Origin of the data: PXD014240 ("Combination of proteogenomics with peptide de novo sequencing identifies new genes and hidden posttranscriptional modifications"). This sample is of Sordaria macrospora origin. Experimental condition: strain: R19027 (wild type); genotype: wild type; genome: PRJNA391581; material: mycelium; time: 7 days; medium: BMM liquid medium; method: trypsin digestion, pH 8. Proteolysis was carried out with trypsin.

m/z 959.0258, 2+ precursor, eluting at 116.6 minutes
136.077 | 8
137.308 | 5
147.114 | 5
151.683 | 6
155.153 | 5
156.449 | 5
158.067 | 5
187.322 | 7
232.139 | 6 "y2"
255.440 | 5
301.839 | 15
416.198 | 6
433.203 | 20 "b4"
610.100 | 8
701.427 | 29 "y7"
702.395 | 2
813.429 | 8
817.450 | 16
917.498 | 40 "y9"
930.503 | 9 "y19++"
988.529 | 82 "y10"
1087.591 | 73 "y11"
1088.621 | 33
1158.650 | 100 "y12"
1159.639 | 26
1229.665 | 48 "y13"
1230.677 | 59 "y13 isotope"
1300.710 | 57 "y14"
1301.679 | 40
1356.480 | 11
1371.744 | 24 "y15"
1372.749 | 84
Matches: {"GLFDIAAAAVATDTALALGR": "99%"}
PTMs: none | Calculated monoisotopic mass: 1916.0367 Da | Mass error: +0.2 ppm | Backbone bonds with an ion: 11 of 19 | Protein's organism: Sordaria macrospora